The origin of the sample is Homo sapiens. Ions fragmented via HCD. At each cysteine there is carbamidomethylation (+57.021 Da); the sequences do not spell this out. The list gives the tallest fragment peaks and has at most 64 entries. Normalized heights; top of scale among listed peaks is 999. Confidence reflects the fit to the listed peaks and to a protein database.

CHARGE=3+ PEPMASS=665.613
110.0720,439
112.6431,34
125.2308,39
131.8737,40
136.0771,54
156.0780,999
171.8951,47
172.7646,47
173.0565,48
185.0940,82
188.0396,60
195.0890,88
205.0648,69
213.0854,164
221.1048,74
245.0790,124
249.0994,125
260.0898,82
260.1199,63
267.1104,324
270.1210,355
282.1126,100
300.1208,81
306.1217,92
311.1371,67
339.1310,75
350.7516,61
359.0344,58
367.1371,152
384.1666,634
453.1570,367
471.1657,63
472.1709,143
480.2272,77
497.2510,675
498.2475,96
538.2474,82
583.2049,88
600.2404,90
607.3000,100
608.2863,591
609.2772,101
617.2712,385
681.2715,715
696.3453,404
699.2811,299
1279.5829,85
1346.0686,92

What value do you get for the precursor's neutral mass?
The neutral mass is 1993.817 Da, from (m/z − 1.00728) × 3.

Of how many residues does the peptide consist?
19 residues.

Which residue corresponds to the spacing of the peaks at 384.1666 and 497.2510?
The spacing comes out at 113.0844. That corresponds to leucine or isoleucine (L/I), residue mass 113.0841.

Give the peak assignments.
156.0780 = y1, 681.2715 = b6-H2O, 497.2510 = y5, 384.1666 = y4, 608.2863 = y6-NH3, 110.0720 = imm(H), 696.3453 = y7, 453.1570 = b4-H2O, 270.1210 = y3, 267.1104 = b2, 699.2811 = b6, 367.1371 = y4-NH3, 472.1709 = PDSGD internal, 249.0994 = b2-H2O, 245.0790 = DE internal, 282.1126 = PDS-H2O internal, 306.1217 = b3-H2O, 195.0890 = y2-H2O, 260.0898 = DSG internal, 300.1208 = PDS internal, 480.2272 = y5-NH3, 205.0648 = GM(ox) internal, 471.1657 = b4, 173.0565 = GD internal

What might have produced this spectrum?
EHGM(ox)IDPDSGDEAQLNGGH
Confidence: confident, 99%

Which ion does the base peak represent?
The peak at m/z 156.0780 comes from y1, that is, the last residue (H), charge 1+.

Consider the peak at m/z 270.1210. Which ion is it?
The identity of the m/z 270.1210 peak is y3: the last 3 residues (GGH), charge 1+.

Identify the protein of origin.
Cell cycle checkpoint protein RAD17 (RAD17, O75943), residues 605 to 623.